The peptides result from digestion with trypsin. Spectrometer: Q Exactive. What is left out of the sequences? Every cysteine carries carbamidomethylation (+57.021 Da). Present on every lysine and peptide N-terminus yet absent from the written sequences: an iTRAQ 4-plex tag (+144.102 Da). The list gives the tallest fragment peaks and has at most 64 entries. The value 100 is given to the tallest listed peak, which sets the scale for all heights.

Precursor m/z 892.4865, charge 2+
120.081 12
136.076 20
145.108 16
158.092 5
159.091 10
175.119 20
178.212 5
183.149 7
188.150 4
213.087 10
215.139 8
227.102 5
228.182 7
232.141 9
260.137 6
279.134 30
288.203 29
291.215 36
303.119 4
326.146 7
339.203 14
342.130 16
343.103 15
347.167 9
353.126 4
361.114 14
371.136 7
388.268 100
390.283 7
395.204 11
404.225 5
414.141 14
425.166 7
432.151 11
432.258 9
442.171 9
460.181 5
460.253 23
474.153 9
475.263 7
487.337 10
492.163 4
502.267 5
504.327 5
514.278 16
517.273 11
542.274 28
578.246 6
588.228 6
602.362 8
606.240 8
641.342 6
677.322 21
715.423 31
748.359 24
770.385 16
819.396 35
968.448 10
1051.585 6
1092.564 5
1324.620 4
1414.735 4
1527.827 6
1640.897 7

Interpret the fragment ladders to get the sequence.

The precursor m/z of 892.4865 at charge 2+ translates to a neutral mass of 1782.958 Da.

y series, read from the C-terminus, starting from water plus a proton (19.018):
y1 291.215: +272.197 = K(+144.10)
y2 390.283: +99.068 = V
y3 504.327: +114.044 = N
y5 715.423: +211.096 = perhaps N + P (order unknown)
Interval from the last y ion to the full peptide (MH+): 1068.54 = a gap, not read here

b series from the N-terminal end, starting value H+ (1.007):
b1 232.141: +231.134 = S with the terminal +144.10
b2 395.204: +163.063 = Y
b3 542.274: +147.070 = F
b4 641.342: +99.068 = V
b5 770.385: +129.043 = E

Across the two ladders, b 770.385 to the complement of y 715.423: 299.16 = perhaps L/I + W (order unknown)

These singly charged ions give only part of the sequence: SYFVE<299.16><211.096>NVK.

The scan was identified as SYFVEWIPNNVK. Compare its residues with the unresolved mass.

299.16 = WI (calculated 299.163)
211.096 = PN (calculated 211.096)
Its calculated mass is 1782.955 Da, and the precursor gives 1782.958.

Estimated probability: 0.99
Explained peaks: 291.215 -> y(1) | 390.283 -> y(2) | 504.327 -> y(3) | 715.423 -> y(5) | 232.141 -> b(1) | 395.204 -> b(2) | 542.274 -> b(3) | 641.342 -> b(4) | 770.385 -> b(5) | 514.278 -> a(3) | 326.146 -> internal PNN | 120.081 -> imm. F | 136.076 -> imm. Y | 159.091 -> imm. W | 145.108 -> intact tag